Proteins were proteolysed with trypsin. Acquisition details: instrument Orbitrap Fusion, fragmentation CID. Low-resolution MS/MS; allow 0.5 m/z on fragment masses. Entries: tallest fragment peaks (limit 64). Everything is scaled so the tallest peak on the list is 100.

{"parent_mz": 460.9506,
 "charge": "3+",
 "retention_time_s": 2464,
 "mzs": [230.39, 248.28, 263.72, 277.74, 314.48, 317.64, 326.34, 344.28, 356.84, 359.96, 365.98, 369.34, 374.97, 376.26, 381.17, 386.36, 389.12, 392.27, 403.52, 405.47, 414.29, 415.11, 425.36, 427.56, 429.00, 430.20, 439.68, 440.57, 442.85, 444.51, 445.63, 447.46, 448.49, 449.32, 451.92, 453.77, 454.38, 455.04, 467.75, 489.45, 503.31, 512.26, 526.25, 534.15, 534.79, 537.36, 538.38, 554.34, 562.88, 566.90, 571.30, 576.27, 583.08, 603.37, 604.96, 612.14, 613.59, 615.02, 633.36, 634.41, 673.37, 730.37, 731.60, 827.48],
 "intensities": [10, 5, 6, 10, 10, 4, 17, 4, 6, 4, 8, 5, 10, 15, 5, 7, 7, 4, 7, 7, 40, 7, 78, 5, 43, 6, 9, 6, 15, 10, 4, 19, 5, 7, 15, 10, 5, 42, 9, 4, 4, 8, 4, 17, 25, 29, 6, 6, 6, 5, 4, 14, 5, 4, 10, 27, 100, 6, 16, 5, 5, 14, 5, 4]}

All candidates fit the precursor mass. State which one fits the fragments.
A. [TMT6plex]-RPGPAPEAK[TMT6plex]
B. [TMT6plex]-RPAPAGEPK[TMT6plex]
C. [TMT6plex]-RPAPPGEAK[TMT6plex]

Chosen: C ([TMT6plex]-RPAPPGEAK[TMT6plex]). Matched b and y ions: 9 for A, 12 for B and 18 for C.

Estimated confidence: 0.99
Peaks accounted for: y1 (376.26), y3 (576.27), y4 (633.36), y5 (730.37), y6 (827.48), y6++ (414.29), b1 (386.36), b3 (554.34), b3++ (277.74), b4++ (326.34), b5++ (374.97), b7++ (467.75), b8++ (503.31), b3-NH3 (537.36), y5++ or b5-H2O++ (365.98), p-H2O+++ (455.04), b3-NH3 13C (538.38)